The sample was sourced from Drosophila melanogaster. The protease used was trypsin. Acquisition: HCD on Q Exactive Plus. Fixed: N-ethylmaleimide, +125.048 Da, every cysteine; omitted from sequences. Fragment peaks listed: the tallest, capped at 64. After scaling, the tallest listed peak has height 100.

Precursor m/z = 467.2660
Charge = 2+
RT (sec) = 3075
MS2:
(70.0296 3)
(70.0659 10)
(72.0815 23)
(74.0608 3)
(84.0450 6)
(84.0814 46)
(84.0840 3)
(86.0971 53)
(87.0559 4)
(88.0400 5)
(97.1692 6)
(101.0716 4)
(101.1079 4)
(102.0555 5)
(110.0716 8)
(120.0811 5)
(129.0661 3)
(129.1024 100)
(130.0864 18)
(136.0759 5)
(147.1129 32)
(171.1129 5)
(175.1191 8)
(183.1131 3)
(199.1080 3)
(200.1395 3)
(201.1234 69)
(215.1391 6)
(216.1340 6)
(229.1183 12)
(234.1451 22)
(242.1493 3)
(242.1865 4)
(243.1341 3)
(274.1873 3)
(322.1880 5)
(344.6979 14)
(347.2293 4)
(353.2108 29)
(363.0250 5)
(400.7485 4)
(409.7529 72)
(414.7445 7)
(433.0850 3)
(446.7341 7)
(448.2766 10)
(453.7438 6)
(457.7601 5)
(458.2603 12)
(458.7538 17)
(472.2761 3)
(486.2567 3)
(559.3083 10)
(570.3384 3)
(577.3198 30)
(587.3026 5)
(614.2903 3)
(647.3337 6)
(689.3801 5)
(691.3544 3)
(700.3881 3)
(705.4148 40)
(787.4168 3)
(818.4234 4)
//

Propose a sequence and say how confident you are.
DLKETLSK (prob. 99%)

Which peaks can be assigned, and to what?
129.1024 [y1-H2O]; 409.7529 [y7^2]; 201.1234 [a2]; 86.0971 [L/I immonium]; 84.0814 [K-NH3 immonium]; 705.4148 [y6]; 147.1129 [y1]; 577.3198 [y5]; 353.2108 [y6^2]; 234.1451 [y2]; 130.0864 [y1-NH3]; 458.7538 [precursor-NH3^2]; 344.6979 [y6-NH3^2]; 229.1183 [b2]; 458.2603 [precursor-H2O^2]; 559.3083 [y5-H2O]; 448.2766 [y4]; 84.0450 [E-H2O immonium]; 216.1340 [y2-H2O]; 215.1391 [int. TL]; 88.0400 [a1]; 587.3026 [b5]; 102.0555 [E immonium]; 242.1865 [int. LK]; 101.1079 [K immonium]; 400.7485 [y7-H2O^2]; 347.2293 [y3]; 700.3881 [b6]; 486.2567 [b4]; 472.2761 [int. LKET]; 74.0608 [T immonium]; 787.4168 [b7]

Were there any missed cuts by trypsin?
It contains 1, located after K3.

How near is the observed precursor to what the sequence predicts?
Using the theoretical m/z of 467.2662, one obtains an error of -0.4 ppm.

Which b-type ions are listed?
b2, b4, b5, b6 and b7.